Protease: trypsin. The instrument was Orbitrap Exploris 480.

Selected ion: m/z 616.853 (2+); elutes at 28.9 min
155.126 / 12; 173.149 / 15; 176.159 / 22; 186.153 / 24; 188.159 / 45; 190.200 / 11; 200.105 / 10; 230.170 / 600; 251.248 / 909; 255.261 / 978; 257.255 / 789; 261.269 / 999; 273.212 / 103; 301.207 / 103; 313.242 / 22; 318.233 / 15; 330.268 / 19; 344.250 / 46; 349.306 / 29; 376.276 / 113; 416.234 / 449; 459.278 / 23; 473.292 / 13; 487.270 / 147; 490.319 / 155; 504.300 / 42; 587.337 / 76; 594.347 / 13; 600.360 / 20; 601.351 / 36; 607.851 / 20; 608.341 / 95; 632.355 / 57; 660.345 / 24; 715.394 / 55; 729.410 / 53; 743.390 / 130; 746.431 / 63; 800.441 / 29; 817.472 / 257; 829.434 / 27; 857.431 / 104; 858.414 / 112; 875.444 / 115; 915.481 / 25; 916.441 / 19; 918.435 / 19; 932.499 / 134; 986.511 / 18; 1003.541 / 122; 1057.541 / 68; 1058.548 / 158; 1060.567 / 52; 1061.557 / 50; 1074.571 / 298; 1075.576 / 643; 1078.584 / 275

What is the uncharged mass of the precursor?
(m/z − 1.00728) × 2 = 1231.691 Da.

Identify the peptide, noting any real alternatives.
* [+229.1629]-ADAQQNK[+229.1629] - high, 98%

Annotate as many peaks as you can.
- tag ion, 230.170
- a1, 273.212
- b1, 301.207
- y1, 376.276
- b2, 416.234
- a3, 459.278
- y2-NH3, 473.292
- b3, 487.270
- y2, 490.319
- y3-NH3, 601.351
- precursor-H2O++, 607.851
- precursor-NH3++, 608.341
- a5, 715.394
- y4-NH3, 729.410
- b5, 743.390
- y4, 746.431
- y5-NH3, 800.441
- y5, 817.472
- a6, 829.434
- b6, 857.431
- y6-NH3, 915.481
- y6, 932.499

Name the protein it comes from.
Immunoglobulin G-binding protein A (spa, P38507, Staphylococcus aureus), residues 93 to 99.

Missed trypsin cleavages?
None were missed.

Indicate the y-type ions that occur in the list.
y1, y2, y4, y5 and y6.

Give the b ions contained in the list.
b1, b2, b3, b5 and b6.